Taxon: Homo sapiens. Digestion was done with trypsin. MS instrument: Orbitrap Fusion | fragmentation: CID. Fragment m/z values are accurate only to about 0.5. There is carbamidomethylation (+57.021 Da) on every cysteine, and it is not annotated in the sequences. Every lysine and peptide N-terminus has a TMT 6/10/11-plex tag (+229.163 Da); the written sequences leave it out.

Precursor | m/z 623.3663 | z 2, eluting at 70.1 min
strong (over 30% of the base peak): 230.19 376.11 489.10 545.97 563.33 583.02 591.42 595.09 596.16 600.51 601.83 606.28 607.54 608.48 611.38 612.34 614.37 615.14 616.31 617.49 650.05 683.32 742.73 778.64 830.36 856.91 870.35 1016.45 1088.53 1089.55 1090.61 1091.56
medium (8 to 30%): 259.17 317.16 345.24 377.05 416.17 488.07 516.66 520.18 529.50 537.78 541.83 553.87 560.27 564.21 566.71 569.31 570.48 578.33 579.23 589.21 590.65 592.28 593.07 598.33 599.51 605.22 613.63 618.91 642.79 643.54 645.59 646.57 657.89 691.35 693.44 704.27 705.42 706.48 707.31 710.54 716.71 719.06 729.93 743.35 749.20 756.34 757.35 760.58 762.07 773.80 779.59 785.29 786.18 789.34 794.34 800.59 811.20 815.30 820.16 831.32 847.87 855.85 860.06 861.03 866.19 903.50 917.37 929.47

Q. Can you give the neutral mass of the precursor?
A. The calculation (m/z − 1.00728) × 2 returns 1244.718 Da.

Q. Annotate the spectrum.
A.
376.11 y1 +K
683.32 y4 +SGY
830.36 y5 +F
929.47 y6 +V
317.16 b1 +S
416.17 b2 +V
563.33 b3 +F
870.35 b6 +SGY
614.37 p-H2O^2
831.32 y5 M+1

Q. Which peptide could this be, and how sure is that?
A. SVFSGYK (very likely, 95%)